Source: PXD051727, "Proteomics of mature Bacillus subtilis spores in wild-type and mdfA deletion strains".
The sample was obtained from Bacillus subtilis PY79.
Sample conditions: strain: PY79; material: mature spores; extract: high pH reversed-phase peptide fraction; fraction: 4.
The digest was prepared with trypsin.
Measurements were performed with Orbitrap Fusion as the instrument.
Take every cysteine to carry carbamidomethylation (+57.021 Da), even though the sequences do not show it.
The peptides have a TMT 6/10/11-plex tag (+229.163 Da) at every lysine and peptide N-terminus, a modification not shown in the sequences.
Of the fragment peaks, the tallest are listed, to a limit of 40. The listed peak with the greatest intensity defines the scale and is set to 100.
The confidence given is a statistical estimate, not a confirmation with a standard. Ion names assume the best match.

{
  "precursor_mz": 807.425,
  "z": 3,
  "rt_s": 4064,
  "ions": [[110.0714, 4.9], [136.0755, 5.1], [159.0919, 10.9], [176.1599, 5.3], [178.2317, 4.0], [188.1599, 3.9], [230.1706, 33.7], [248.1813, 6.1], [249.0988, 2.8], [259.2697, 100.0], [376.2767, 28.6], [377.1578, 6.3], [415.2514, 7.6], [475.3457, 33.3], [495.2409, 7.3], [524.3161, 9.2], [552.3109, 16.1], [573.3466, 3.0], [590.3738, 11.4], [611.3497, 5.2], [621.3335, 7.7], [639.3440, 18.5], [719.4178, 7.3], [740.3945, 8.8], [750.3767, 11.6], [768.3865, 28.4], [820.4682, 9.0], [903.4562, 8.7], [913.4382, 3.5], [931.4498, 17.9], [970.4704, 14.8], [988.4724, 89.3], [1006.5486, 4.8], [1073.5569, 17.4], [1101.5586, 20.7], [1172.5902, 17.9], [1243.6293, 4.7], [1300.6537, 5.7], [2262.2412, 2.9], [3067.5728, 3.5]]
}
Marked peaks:
immonium H 110.07
immonium Y 136.08
immonium W 159.09
cleaved tag 230.17
y1 376.28
b2 415.25
y2 475.35
a3 524.32
b3 552.31
y3-17 573.35
y3 590.37
a4 611.35
b4-18 621.33
b4 639.34
y4 719.42
a5 740.39
b5-18 750.38
b5 768.39
y5 820.47
a6 903.46
b6-18 913.44
b6 931.45
b7-18 970.47
b7 988.47
y6 1006.55
a8 1073.56
b8 1101.56
b9 1172.59
b10 1243.63
b11 1300.65
ID: ANHSEYGLAAGLWTEN[Deamidated]VK via the M+1 peak
Assignment confidence: 90%
Modified residues: deamidation on N16
Molecular formula: C103[13C]8H169N25[15N]2O33
Monoisotopic mass: 2418.2585 Da
Explained intensity: 77%
Backbone bonds with an ion: 16 of 17
Source protein: Putative aldehyde dehydrogenase DhaS (dhaS, O34660)
Protein positions: 418-435
Species: Bacillus subtilis